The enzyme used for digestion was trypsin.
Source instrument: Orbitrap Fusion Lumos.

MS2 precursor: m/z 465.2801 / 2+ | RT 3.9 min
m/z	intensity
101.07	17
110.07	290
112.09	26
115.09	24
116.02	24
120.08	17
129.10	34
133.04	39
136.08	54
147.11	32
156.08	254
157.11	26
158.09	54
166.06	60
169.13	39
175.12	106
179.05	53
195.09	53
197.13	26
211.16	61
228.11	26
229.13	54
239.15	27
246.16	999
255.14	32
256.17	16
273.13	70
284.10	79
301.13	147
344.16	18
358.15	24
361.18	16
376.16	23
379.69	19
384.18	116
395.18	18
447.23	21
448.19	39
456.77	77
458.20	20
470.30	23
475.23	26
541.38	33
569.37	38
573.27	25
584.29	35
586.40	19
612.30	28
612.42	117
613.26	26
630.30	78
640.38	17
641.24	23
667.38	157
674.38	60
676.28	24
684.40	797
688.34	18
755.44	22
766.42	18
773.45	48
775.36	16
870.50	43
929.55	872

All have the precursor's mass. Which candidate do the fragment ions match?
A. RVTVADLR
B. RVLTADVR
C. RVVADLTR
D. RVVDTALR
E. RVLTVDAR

E.

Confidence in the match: 0.99
Fragment assignments: 112.09 imm(R-NH3), 157.11 y1-H2O, 158.09 y1-NH3, 175.12 y1, 229.13 y2-NH3, 239.15 b2-NH3, 246.16 y2, 256.17 b2, 344.16 y3-NH3, 361.18 y3, 456.77 precursor-NH3++, 470.30 b4, 541.38 a5, 569.37 b5, 667.38 b6-NH3, 674.38 y6, 684.40 b6, 755.44 b7, 773.45 y7, 929.55 precursor